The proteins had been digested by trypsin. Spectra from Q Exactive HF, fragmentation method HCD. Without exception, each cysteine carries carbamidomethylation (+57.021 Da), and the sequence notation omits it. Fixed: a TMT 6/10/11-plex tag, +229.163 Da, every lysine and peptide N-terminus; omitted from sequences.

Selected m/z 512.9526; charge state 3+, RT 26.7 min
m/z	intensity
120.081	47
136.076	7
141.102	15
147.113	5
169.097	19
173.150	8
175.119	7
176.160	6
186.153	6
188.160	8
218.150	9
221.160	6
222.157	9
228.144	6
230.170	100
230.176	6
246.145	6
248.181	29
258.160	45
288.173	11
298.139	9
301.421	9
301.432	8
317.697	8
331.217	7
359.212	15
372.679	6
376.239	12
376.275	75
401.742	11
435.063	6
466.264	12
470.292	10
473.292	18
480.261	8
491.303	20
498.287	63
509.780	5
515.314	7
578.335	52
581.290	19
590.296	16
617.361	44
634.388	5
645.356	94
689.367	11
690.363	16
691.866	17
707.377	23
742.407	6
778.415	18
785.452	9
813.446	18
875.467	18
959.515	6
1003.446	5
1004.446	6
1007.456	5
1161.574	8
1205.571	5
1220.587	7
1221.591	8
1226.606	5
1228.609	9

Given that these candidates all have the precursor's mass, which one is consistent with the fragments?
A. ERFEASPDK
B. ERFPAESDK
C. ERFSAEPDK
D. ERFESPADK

ERFPAESDK, candidate B. For the b and y ions, the match counts are 8 for A, 13 for B, 8 for C and 8 for D.

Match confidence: 0.99
Annotated peaks: 120.081 (F immonium) | 141.102 (int. PA-28) | 169.097 (int. PA) | 230.170 (intact tag) | 258.160 (b2^2) | 298.139 (int. PAE) | 331.217 (a1) | 359.212 (b1) | 376.275 (y1) | 473.292 (y2-18) | 480.261 (b6^2) | 491.303 (y2) | 498.287 (b2-17) | 515.314 (b2) | 578.335 (y3) | 581.290 (b8^2) | 634.388 (a3) | 645.356 (b3-17) | 689.367 (y4-18) | 707.377 (y4) | 742.407 (b4-17) | 778.415 (y5) | 813.446 (b5-17) | 875.467 (y6) | 959.515 (b6) | 1161.574 (b8)